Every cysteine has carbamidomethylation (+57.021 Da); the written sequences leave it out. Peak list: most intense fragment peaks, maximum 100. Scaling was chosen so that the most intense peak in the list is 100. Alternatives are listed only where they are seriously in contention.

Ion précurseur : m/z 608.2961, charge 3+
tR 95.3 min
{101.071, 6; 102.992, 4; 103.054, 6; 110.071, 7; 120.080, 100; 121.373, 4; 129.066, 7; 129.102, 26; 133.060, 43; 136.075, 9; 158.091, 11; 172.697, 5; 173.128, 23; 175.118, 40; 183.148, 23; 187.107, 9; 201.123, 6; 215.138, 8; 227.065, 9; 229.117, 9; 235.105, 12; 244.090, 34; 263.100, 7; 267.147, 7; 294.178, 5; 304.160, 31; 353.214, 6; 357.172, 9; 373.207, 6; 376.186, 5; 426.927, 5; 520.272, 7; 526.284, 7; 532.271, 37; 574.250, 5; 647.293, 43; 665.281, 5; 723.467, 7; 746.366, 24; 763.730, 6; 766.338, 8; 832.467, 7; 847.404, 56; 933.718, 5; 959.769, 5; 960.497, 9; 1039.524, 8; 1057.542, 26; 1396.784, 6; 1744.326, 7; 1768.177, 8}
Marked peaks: 175.12 is y1, 304.16 is y2, 532.27 is y4, 647.29 is y5, 746.37 is y6, 847.40 is y7, 960.50 is y8, 1057.54 is y9, 244.09 is b2, 357.17 is b3, 766.34 is b6, 158.09 is y1-NH3, 1039.52 is y9-H2O, 520.27 is y9-H2O^2+, 227.07 is b2-NH3, 173.13 is internal TV-CO, 201.12 is internal TV, 215.14 is internal LT, 229.12 is internal LD, 235.11 is internal DF-CO, 263.10 is internal DF, 376.19 is internal LDF, 526.28 is internal PLTVD, 101.07 is Imm-Q, 120.08 is Imm-F
Top hit: DQLDFFPLTVDVEER
Confidence: 99%
Mods: none | Intensity explained: 70% | Cleavages seen: 10 of 14 | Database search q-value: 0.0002 | Source protein: Polyribonucleotide nucleotidyltransferase (pnp, Q8CJQ6) | Order taken from the database: D1-Q2, D4-F6, V12-E13

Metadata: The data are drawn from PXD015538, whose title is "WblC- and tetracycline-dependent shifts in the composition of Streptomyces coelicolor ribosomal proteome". Species sampled: Streptomyces coelicolor A3(2). Experimental condition: strain: A3(2); material: 70S ribosome fraction; genotype: wild type; treatment: untreated. Digested with trypsin. MS/MS on Q Exactive, fragmentation by HCD.